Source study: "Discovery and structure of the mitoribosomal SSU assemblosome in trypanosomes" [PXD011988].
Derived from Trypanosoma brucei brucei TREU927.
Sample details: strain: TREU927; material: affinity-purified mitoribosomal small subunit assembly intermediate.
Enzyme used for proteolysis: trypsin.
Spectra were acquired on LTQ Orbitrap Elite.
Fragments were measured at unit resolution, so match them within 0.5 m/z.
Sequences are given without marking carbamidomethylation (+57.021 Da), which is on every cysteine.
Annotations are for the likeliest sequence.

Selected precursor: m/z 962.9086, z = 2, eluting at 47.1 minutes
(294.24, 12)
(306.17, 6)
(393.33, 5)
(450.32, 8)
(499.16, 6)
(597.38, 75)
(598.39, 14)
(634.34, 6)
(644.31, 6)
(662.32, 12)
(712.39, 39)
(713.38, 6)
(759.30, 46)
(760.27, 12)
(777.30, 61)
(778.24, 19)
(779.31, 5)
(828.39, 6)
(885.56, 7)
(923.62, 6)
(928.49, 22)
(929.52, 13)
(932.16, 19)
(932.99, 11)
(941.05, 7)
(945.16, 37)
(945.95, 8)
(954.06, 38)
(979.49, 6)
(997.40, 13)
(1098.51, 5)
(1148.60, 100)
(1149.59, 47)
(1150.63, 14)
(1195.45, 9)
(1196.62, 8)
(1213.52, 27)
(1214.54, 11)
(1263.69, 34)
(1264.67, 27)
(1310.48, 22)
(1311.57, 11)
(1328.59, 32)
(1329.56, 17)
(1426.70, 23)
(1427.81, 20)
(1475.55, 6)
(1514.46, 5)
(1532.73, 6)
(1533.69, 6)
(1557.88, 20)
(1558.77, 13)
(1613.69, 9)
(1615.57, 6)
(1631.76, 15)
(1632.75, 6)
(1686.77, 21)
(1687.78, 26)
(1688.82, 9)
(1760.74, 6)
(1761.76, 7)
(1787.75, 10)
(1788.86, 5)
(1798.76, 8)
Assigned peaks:
- y2 +FK, 294.24
- y3 +V, 393.33
- y4 +G, 450.32
- y5 +F, 597.38
- y6 +D, 712.39
- y8 +TD, 928.49
- y10 +GY, 1148.60
- y11 +D, 1263.69
- y12 +Y, 1426.70
- y13 +M, 1557.88
- y14 +E, 1686.77
- y15 +T, 1787.75
- b5, 662.32
- b6 +D, 777.30
- b8 +GY, 997.40
- b9 +T, 1098.51
- b10 +D, 1213.52
- b11 +D, 1328.59
- b12 +F, 1475.55
- b13 +G, 1532.73
- b14 +V, 1631.76
- y15-H2O++, 885.56
- b5-H2O, 644.31
- b6-H2O, 759.30
- b8-H2O, 979.49
- b10-H2O, 1195.45
- b11-H2O, 1310.48
- b14-H2O, 1613.69
- b15-H2O, 1760.74
- a5, 634.34
- p-H2O++, 954.06
- y5 isotope, 598.39
- y6 isotope, 713.38
- b6-H2O isotope, 760.27
- b6 isotope, 778.24
- y8 isotope, 929.52
- y10 isotope, 1149.59
- b10-H2O isotope, 1196.62
- b10 isotope, 1214.54
- y11 isotope, 1264.67
- b11-H2O isotope, 1311.57
- b11 isotope, 1329.56
- y12 isotope, 1427.81
- b13 isotope, 1533.69
- y13 isotope, 1558.77
- b14 isotope, 1632.75
- y14 isotope, 1687.78
- y15 isotope, 1788.86
Sequences that fit:
- HTEMYDGYTDDFGVFK: 0.99
Chemical formula: C87H117N19O29S
Share of listed intensity explained: 86%
Cleavages seen: 13 of 15
Protein match: 50S ribosomal protein L2, putative (Tb05.27M3.500, Q57Z57)
Location: 75-90
Organism: Trypanosoma brucei
Residues whose order the peaks leave open: G7-Y8, F15-K16